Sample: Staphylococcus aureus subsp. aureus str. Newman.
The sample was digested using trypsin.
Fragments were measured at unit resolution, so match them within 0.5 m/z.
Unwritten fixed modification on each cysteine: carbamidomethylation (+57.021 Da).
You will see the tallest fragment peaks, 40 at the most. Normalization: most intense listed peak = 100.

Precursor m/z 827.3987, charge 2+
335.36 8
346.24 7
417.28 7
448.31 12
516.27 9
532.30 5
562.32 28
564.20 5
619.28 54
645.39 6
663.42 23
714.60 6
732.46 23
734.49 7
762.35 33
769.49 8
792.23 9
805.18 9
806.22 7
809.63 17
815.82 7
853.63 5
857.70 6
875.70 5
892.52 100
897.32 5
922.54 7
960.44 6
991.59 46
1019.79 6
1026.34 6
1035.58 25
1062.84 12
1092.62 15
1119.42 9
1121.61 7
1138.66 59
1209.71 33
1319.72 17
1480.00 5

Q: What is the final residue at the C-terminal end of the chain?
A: Arginine (R)

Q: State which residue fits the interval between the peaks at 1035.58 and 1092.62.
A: Between the peaks lies a gap of 57.04, matching glycine (G), for which the residue mass is 57.02.

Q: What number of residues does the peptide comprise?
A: A total of 14 residues.

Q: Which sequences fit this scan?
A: MVDVAFVCLGNICR
Confidence: 99%
Other candidates: none found

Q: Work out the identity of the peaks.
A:
mz,ion
892.52,y7
1138.66,y9
619.28,y5
991.59,y8
762.35,b7 or y13++
1209.71,y10
562.32,y4
1035.58,b9
663.42,b6
732.46,y6
1319.72,b12
1092.62,b10
448.31,y3
516.27,b5
335.36,y2
417.28,a4
922.54,b8
346.24,b3
1121.61,y9-NH3
734.49,a7
645.39,b6-H2O
714.60,y6-H2O